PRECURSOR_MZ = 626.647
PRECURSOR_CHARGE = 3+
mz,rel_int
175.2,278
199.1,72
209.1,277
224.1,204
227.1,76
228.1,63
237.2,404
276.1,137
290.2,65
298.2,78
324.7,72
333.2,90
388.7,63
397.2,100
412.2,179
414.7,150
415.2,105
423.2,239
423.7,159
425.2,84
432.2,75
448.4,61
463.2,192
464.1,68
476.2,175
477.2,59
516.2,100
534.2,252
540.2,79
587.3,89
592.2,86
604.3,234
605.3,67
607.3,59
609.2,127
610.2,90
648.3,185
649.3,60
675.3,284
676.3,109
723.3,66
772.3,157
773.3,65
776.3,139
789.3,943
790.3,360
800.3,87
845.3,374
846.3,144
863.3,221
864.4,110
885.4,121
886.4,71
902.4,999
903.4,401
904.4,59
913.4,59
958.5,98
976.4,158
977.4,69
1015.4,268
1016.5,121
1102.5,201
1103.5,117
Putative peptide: HVPEANQSIINAQWDR (99%)
Elemental formula: C81H124N26O26 | Bond coverage: 13 of 15 | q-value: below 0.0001 | Protein: D-3-phosphoglycerate dehydrogenase (Tery_4196, Q10X24) | Residues the ladder does not order: H1-V2, P3-E4
Peak identities:
y1 175.2
a2 209.1
b2 237.2
y2 290.2
b6++ 324.7
b7++ 388.7
b8-H2O++ 423.2
b8++ 432.2
b4 463.2
b4 13C 464.1
y3 476.2
y3 13C 477.2
b5-H2O 516.2
b5 534.2
y4 604.3
y4 13C 605.3
b6 648.3
b6 13C 649.3
y5 675.3
y5 13C 676.3
y6-NH3 772.3
y6-NH3 13C 773.3
b7 776.3
y6 789.3
y6 13C 790.3
b8-H2O 845.3
b8-H2O 13C 846.3
b8 863.3
b8 13C 864.4
y7-NH3 885.4
y7-NH3 13C 886.4
y7 902.4
y7 13C 903.4
b9-H2O 958.5
b9 976.4
b9 13C 977.4
y8 1015.4
y8 13C 1016.5
y9 1102.5
y9 13C 1103.5

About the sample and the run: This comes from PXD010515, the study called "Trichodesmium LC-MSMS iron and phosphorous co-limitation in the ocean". The analysed material came from Trichodesmium erythraeum IMS101. The sample was digested using trypsin. The instrument in this experiment was Orbitrap Fusion. Fragment m/z values are accurate only to about 0.5.